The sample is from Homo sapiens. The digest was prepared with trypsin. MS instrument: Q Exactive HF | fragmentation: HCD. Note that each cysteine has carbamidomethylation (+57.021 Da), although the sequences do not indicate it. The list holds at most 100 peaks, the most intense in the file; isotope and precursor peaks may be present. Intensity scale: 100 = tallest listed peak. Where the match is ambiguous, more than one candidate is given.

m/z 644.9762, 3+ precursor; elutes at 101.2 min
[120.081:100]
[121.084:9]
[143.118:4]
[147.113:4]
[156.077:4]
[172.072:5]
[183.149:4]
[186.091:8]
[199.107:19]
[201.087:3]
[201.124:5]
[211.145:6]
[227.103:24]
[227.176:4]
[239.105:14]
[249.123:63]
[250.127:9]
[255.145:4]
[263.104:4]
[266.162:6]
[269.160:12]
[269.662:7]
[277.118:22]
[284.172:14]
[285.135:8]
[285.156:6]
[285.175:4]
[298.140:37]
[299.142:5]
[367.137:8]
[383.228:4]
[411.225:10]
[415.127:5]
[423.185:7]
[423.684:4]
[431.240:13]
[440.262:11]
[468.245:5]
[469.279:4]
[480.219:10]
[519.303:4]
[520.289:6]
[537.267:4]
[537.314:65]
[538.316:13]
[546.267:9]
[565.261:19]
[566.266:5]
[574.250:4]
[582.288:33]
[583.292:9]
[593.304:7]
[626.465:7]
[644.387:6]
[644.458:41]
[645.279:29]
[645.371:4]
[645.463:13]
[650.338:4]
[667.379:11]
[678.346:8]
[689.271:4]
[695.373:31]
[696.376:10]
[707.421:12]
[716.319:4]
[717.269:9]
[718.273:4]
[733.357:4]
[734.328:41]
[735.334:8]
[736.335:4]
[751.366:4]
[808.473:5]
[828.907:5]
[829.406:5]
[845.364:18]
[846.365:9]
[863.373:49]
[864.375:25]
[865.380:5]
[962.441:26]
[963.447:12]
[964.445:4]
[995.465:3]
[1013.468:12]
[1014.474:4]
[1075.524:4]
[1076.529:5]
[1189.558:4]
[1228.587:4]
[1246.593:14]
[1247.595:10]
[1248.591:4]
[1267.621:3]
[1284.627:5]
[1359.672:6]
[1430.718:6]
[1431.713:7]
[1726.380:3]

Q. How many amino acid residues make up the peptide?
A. It has 17 residues.

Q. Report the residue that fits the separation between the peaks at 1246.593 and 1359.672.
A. Here the gap is 113.079, a match for leucine or isoleucine (L/I) with its residue mass of 113.084.

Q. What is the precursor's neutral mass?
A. The calculation (m/z − 1.00728) × 3 returns 1931.907 Da.

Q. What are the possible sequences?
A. FEPEALGNLVEGMDFHK
Conf.: very strong, 99%

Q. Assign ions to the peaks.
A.
y1	147.113
y2	284.172
y3	431.240
y4	546.267
y6	734.328
y7	863.373
y8	962.441
y9	1075.524
y10	1189.558
y11	1246.593
y12	1359.672
y13	1430.718
y15(2+)	828.907
b2	277.118
b5	574.250
y2-H2O	266.162
y6-H2O	716.319
y7-H2O	845.364
y7-H2O(2+)	423.185
y11-H2O	1228.587
a2	249.123
internal GN	172.072
internal EP-CO	199.107
internal EA	201.087
internal EP	227.103
internal DF	263.104
internal FH	285.135
internal LGN	285.156
internal PEA	298.140
internal PEAL	411.225
internal PEALG	468.245
internal PEALGN	582.288
Imm-F	120.081
Imm-F M+1	121.084
a2 M+1	250.127
y2 M+1	285.175
internal PEA M+1	299.142
y7-H2O(2+) M+1	423.684
internal PEALGN M+1	583.292
y6 M+1	735.334
y6 M+2	736.335
y15(2+) M+1	829.406
y7-H2O M+1	846.365
y7 M+1	864.375
y7 M+2	865.380
y8 M+1	963.447
y8 M+2	964.445
y9 M+1	1076.529
y11 M+1	1247.595
y11 M+2	1248.591
y13 M+1	1431.713

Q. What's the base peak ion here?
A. m/z 120.081 represents Imm-F, namely the immonium ion of phenylalanine.

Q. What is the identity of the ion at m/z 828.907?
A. That peak, m/z 828.907, is y15(2+): the last 15 residues (PEALGNLVEGMDFHK), charge 2+.

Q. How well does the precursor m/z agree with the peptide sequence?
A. -1.0 ppm, based on a calculated m/z of 644.9769.

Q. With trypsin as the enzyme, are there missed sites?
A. No site was missed.